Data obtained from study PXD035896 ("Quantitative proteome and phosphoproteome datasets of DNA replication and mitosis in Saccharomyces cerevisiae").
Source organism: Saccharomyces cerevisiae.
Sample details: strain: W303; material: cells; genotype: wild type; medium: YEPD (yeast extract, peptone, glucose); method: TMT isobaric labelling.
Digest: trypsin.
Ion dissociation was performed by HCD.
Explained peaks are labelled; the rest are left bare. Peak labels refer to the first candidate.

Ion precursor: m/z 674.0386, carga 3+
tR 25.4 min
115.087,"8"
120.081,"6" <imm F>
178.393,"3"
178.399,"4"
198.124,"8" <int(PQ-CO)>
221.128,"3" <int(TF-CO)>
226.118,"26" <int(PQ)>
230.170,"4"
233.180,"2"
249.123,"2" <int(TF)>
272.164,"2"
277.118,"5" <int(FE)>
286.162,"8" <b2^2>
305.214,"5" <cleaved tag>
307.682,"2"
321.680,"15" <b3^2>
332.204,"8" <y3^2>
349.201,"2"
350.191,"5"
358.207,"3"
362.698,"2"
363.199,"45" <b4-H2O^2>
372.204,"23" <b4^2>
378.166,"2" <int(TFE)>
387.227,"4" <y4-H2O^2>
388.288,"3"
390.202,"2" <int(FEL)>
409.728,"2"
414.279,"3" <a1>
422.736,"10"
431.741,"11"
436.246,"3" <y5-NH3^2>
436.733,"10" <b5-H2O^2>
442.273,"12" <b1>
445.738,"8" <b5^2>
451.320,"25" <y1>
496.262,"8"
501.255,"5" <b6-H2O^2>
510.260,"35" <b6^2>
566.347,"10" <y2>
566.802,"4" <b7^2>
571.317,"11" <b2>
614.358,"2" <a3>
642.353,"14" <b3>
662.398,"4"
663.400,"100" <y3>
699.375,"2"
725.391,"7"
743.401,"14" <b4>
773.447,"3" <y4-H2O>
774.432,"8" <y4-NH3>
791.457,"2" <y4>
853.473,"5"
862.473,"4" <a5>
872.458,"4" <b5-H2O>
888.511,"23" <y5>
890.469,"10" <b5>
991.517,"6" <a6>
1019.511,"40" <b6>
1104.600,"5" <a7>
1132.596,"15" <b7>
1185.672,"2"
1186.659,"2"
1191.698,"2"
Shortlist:
* [+304.2071]-HEATFELPQPDK[+304.2071]	99%
Modified residues: a TMTpro tag on the N-terminus and a TMTpro tag on K12 | Elemental formula: C79[13C]14H144N18[15N]4O27 | Calculated monoisotopic mass: 2019.0922 Da | Protein match: GrpE protein homolog, mitochondrial (MGE1, P38523) | Location: 184-195 | Organism: Saccharomyces cerevisiae | Observed mass: 2019.094 Da